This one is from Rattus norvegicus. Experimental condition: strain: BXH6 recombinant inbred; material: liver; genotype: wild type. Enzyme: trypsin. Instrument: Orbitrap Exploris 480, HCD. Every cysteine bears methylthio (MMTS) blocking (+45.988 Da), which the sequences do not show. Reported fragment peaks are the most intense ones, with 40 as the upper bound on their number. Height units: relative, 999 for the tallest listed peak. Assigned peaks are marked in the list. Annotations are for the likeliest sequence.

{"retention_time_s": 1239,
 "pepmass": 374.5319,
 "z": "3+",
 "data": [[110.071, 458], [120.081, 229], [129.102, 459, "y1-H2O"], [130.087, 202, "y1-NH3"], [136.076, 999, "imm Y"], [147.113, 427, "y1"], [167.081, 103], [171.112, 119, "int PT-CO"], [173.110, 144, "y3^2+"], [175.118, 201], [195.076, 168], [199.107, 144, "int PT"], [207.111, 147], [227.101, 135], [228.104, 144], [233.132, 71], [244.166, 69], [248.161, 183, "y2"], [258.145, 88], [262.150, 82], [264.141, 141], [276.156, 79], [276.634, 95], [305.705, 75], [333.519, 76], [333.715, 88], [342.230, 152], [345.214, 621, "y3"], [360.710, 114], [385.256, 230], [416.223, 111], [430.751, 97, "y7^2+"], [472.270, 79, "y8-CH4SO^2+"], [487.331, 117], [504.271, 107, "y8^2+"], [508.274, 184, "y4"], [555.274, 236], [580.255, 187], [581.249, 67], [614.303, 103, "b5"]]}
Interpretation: NM[+15.9949]RPVYPTK, high
Modified residues: oxidation on M2 | Monoisotopic mass: 1120.5699 Da | Observed mass: 1120.574 Da